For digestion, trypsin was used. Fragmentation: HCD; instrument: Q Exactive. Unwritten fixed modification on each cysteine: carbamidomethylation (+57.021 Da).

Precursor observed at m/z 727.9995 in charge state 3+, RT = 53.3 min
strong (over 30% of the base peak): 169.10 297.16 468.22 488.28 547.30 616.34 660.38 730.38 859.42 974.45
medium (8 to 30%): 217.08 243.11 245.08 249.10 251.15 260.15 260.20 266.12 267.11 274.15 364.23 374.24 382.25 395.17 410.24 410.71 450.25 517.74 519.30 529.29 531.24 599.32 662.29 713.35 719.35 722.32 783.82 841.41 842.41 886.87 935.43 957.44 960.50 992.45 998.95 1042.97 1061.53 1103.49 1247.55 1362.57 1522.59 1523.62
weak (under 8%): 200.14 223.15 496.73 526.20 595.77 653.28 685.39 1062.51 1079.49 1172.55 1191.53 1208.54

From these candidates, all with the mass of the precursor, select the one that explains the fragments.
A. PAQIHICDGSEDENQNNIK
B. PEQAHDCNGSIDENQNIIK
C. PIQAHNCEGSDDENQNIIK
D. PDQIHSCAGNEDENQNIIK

A, i.e. PAQIHICDGSEDENQNNIK.

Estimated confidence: 99%
Explained peaks:
* 169.10 = b2
* 217.08 = internal SE
* 223.15 = internal IH-CO
* 243.11 = internal NQ
* 245.08 = internal ED
* 251.15 = internal IH
* 260.20 = y2
* 274.15 = b5 2+
* 297.16 = b3
* 364.23 = internal IHI
* 374.24 = y3
* 382.25 = a4
* 410.24 = b4
* 410.71 = b7 2+
* 450.25 = internal AQIH
* 468.22 = b8 2+
* 488.28 = y4
* 496.73 = b9 2+
* 519.30 = a5
* 529.29 = b5-H2O
* 531.24 = b10-H2O 2+
* 547.30 = b5
* 595.77 = y10 2+
* 599.32 = y5-NH3
* 616.34 = y5
* 653.28 = b12-H2O 2+
* 660.38 = b6
* 662.29 = b12 2+
* 713.35 = y6-NH3
* 722.32 = parent-NH3 3+
* 730.38 = y6
* 783.82 = b14 2+
* 841.41 = y7-H2O
* 842.41 = y7-NH3
* 859.42 = y7
* 886.87 = y15 2+
* 935.43 = b8
* 957.44 = y8-NH3
* 974.45 = y8
* 992.45 = b9
* 998.95 = y17-NH3 2+
* 1042.97 = y18 2+
* 1079.49 = b10
* 1103.49 = y9
* 1208.54 = b11
* 1247.55 = y11
* 1362.57 = y12
* 1522.59 = y13